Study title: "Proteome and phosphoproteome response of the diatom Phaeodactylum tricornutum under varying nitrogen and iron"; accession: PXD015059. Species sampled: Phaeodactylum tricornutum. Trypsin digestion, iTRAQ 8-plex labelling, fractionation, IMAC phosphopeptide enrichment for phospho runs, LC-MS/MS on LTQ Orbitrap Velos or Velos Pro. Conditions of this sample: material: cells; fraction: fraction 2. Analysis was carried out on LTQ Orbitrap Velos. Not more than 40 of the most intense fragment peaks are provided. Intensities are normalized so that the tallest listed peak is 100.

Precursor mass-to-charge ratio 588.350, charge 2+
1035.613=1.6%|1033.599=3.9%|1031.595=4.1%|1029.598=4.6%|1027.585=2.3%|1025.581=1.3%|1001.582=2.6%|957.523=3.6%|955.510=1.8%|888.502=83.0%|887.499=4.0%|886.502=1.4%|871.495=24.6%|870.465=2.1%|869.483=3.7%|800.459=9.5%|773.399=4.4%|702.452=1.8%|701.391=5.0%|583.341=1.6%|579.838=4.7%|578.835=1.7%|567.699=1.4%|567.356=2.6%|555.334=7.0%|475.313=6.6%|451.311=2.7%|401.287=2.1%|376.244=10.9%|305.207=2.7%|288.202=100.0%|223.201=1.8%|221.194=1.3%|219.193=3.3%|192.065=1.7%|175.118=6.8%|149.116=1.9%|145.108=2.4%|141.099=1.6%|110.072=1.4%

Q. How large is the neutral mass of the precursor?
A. 1174.685 Da = 2 × (m/z − 1.00728).

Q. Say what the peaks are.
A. y2 288.20 | b6 888.50 | b6-NH3 871.50 | b1 376.24 | y7 800.46 | y1 175.12 | b2 475.31 | y6 701.39 | parent-NH3(2+) 579.84 | whole tag 305.21 | b7 1001.58 | b4 702.45

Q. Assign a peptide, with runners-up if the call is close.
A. (+304.21)-AVNIADLR
Reliability: 0.90

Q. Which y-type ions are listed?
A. y1, y2, y6 and y7.